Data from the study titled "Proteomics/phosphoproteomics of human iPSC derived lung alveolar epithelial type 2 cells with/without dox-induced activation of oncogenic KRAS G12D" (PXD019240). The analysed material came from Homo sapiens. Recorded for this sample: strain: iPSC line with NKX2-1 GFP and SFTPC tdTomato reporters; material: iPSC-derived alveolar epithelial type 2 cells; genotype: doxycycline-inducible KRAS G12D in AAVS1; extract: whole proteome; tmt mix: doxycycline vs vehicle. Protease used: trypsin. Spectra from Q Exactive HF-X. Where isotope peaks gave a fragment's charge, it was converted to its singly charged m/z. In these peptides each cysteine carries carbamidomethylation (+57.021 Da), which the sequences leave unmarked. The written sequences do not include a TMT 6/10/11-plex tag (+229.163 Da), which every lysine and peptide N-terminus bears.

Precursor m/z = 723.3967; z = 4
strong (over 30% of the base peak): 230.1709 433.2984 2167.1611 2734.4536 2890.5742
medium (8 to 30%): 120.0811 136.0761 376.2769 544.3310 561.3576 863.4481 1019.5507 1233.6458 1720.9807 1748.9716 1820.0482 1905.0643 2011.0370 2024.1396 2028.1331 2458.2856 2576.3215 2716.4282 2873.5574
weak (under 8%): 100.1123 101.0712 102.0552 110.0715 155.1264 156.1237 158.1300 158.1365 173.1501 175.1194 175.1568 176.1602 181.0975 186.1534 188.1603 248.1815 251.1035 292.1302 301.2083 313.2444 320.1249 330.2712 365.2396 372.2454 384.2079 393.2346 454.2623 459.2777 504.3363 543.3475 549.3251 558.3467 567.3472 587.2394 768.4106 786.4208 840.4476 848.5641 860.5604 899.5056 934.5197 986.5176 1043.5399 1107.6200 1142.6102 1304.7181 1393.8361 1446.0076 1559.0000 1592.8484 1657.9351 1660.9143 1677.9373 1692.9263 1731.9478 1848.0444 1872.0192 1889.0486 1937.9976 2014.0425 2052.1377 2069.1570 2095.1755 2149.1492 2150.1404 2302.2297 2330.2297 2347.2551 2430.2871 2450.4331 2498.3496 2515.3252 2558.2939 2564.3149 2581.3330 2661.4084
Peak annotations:
101.0712 imm(Q)
120.0811 imm(F)
136.0761 imm(Y)
230.1709 whole tag
292.1302 YQ internal
320.1249 GFD internal
365.2396 a1+
376.2769 y1+
393.2346 b1+
433.2984 y2+
543.3475 y3-H2O+
544.3310 y3-NH3+
549.3251 b3+
561.3576 y3+
863.4481 b6+
986.5176 y6+
1019.5507 b7+
1043.5399 y7+
1142.6102 y8+
1233.6458 b9+
1657.9351 y11+
1660.9143 b11-NH3+
1677.9373 b11+
1720.9807 a12+
1731.9478 b12-NH3+
1748.9716 b12+
1820.0482 a13+
1848.0444 b13+
1872.0192 y13+
1905.0643 b14+
2024.1396 a15+
2028.1331 y14+
2052.1377 b15+
2149.1492 b16-H2O+
2150.1404 b16-NH3+
2167.1611 b16+
2302.2297 a17+
2330.2297 b17+
2430.2871 a18+
2458.2856 b18+
2498.3496 y19+
2515.3252 b19+
2890.5742 precursor+
What it could be: {"YGVQADRVDKSAVGFDYQGK": "near certain, 99%"}
Theoretical neutral mass: 2889.5593 Da
Mass error: -0.6 ppm
Cleavages seen: 14 of 19
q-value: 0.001
Protein: Src substrate cortactin (CTTN, Q14247)
Residues: 162-181
Taxon: Homo sapiens
Measured neutral mass: 2889.558 Da